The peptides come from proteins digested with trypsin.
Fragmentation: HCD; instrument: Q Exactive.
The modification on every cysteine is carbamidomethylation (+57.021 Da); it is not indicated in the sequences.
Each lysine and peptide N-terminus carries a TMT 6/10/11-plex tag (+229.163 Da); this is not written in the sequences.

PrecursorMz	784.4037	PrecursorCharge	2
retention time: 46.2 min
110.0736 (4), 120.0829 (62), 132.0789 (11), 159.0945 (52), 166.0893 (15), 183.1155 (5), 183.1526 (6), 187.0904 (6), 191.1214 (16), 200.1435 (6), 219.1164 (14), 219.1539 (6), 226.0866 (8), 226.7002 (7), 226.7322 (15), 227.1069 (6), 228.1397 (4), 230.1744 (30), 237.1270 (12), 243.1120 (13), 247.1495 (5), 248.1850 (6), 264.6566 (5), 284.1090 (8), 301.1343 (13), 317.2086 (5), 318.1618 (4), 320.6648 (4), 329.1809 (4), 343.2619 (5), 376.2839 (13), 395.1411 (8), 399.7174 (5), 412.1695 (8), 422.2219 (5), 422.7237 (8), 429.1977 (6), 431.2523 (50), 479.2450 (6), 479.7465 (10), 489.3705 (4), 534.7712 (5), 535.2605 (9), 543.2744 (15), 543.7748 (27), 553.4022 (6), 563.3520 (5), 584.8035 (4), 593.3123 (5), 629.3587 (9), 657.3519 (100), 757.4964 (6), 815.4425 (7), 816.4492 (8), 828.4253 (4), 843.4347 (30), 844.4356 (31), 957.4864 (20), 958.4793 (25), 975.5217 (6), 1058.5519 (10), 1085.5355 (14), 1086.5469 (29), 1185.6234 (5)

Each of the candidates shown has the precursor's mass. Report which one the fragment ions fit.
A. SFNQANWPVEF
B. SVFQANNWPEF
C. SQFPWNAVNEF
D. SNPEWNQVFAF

D - SNPEWNQVFAF. Tally of matched b and y ions: 2 for A, 3 for B, 2 for C and 8 for D.

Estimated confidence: firm, 99%
Explained peaks: y1 = 166.0893; y2 = 237.1270; b1 = 317.2086; b2 = 431.2523; b4 = 657.3519; b5 = 843.4347; b6 = 957.4864; b7 = 1085.5355; y2-18 = 219.1164; a4 = 629.3587; a5 = 815.4425; int QV-28 = 200.1435; int VF-28 = 219.1539; int PE = 227.1069; int QV = 228.1397; int NQ = 243.1120; int VF = 247.1495; int WN = 301.1343; int WNQ = 429.1977; immonium F = 120.0829; immonium W = 159.0945; whole tag = 230.1744; b5 M+1 = 844.4356